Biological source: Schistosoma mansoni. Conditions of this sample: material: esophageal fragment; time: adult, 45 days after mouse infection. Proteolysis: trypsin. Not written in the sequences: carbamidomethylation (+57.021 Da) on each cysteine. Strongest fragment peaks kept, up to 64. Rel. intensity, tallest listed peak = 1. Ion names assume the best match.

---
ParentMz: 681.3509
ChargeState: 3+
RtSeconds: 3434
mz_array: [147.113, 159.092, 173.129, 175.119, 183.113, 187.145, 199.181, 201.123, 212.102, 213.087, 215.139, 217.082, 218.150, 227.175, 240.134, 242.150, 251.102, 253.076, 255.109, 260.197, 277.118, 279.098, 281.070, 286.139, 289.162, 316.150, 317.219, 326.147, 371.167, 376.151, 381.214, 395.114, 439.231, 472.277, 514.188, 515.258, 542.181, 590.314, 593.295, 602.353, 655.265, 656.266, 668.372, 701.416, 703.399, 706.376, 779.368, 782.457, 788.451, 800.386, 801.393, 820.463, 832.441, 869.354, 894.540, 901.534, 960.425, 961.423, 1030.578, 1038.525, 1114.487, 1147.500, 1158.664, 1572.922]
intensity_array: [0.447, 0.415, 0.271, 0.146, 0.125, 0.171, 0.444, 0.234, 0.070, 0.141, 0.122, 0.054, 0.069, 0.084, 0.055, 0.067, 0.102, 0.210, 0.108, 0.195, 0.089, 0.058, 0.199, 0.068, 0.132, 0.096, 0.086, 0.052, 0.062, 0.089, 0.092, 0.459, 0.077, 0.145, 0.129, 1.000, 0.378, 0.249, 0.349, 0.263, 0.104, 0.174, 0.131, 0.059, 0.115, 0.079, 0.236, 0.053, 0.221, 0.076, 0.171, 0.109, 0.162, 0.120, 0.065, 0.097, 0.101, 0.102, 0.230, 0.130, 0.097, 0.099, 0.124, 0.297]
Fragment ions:
- 147.11: y1
- 317.22: y3
- 602.35: y6
- 701.42: y7
- 788.45: y8
- 901.53: y9
- 1030.58: y10
- 1158.66: y11
- 201.12: b2
- 316.15: b3
- 183.11: b2-H2O
- 173.13: a2
- 286.14: int GLD
Match: VTDYFEEKELSVGLDAVK (prob. 99%)
Modifications: none | Formula: C92H144N20O32 | Mass error: +2.6 ppm | Observed mass: 2041.031 Da | Order not shown by the fragments: V1-T2, Y4-E7, G13-D15, A16-V17